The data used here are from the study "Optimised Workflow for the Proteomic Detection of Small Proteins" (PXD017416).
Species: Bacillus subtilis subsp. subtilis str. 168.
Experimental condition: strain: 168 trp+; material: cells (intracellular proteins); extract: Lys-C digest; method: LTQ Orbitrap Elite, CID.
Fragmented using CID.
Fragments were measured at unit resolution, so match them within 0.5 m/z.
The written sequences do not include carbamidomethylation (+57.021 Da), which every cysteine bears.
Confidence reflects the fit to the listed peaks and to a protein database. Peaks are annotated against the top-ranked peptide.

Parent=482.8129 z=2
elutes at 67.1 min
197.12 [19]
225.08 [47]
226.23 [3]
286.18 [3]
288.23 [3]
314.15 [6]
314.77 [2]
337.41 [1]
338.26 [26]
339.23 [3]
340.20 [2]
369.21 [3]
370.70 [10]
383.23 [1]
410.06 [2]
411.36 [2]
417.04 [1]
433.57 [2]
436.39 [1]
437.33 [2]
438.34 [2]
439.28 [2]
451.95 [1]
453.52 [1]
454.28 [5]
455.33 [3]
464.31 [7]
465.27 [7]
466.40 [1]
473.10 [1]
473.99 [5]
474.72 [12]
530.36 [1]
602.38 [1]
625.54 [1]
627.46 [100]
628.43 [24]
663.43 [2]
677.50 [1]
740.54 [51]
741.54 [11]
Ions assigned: 288.23 [y_2 +LR]; 627.46 [y_5 +PIE]; 314.15 [y_5²⁺]; 740.54 [y_6 +I]; 370.70 [y_6²⁺]; 225.08 [b_2 +[Delta:H(2)C(2)]-VV]; 338.26 [b_3 +I]; 197.12 [a_2]; 473.99 [parent-H2O²⁺]; 474.72 [parent-NH3²⁺]; 628.43 [y_5 M+1]; 741.54 [y_6 M+1]
Proposed sequence: [Delta:H(2)C(2)]-VVIPIELR (moderate)